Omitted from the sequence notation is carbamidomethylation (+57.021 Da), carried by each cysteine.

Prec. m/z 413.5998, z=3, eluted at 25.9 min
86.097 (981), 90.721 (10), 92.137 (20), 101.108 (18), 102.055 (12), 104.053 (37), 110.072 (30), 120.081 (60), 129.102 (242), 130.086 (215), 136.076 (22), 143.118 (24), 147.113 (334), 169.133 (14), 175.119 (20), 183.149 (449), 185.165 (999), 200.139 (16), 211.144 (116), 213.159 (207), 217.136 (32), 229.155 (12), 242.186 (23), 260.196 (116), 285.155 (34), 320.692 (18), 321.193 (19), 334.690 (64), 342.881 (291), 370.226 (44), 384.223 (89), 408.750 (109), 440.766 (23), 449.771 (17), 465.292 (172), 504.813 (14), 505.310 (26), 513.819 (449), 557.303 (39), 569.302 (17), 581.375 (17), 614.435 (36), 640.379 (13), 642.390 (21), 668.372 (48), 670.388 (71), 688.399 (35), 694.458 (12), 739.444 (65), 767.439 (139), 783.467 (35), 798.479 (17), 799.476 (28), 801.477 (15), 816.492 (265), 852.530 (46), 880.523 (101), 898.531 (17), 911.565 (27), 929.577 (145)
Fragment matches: 147.11 [y1 +K], 260.20 [y2 +L], 614.44 [y5 +RVV], 816.49 [y7 +SD], 408.75 [y7 2+], 929.58 [y8 +L], 465.29 [y8 2+], 513.82 [y9 2+ +P], 342.88 [y9 3+], 213.16 [b2 +LV], 880.52 [b8], 440.77 [b8 2+], 129.10 [y1-H2O], 130.09 [y1-NH3], 242.19 [y2-H2O], 798.48 [y7-H2O], 911.57 [y8-H2O], 504.81 [y9-H2O 2+], 505.31 [y9-NH3 2+], 185.17 [a2], 852.53 [a8], 183.15 [PL-CO internal], 211.14 [PL internal], 569.30 [PLSDR internal], 668.37 [PLSDRV internal], 86.10 [imm L/I], 101.11 [imm K]
Putative IDs:
#1 LVPLSDRVVLK	0.99
Modified residues: none
Molecular formula: C57H103N15O15
Calculated monoisotopic mass: 1237.7758 Da
Share of listed intensity explained: 83%
Bonds covered: 7 of 10
From protein: Co-chaperonin GroES (groS, C7GCT7)
Position in protein: 3-13
Protein's organism: Roseburia intestinalis
Observed mass: 1237.778 Da

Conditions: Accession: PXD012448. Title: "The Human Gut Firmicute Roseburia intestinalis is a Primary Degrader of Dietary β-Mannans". In terms of species, the sample is from Roseburia intestinalis L1-82. The sample: strain: L1-82; genome: PRJNA30005; medium: YCFA with 0.5% glucose; time: mid-exponential phase. Proteolytic enzyme: trypsin. Acquisition details: instrument Q Exactive, fragmentation HCD.